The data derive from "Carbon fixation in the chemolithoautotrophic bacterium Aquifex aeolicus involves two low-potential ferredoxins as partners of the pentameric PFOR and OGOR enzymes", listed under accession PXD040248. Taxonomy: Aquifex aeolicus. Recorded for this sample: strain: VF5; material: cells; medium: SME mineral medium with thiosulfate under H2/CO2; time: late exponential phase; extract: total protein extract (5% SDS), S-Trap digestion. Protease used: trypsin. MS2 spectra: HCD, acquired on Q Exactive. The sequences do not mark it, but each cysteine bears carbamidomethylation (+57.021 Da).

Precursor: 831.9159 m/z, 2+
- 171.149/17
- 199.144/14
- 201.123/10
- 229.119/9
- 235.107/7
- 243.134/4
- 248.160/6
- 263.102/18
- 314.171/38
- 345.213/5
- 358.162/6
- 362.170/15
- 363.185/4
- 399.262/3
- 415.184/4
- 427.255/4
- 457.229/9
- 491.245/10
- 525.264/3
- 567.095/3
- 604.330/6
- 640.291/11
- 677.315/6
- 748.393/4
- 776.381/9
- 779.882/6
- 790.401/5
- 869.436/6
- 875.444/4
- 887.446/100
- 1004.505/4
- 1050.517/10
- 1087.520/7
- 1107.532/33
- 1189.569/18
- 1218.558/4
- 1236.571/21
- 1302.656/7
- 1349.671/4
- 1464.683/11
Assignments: {"a2": 171.149, "b2": 199.144, "int. DL-CO": 201.123, "int. DL": 229.119, "int. LE": 243.134, "y2": 248.160, "b3": 314.171, "int. DLE": 358.162, "y3": 363.185, "a4": 399.262, "int. DLEG": 415.184, "b4": 427.255, "int. VDLE": 457.229, "y4": 491.245, "int. PGEIQ": 525.264, "y5": 604.330, "int. PGEIQD": 640.291, "b7": 776.381, "y8-H2O": 869.436, "y8": 887.446, "y9": 1050.517, "y10": 1107.532, "y11-H2O": 1218.558, "y11": 1236.571, "y13": 1464.683}
Candidate: VVDLEGYPGEIQDTK 99%
Elemental formula: C73H115N17O27
Monoisotopic mass: 1661.8148 Da
Precursor error: +1.5 ppm
Cleavages seen: 10 of 14
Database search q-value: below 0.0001
Precursor neutral mass: 1661.817 Da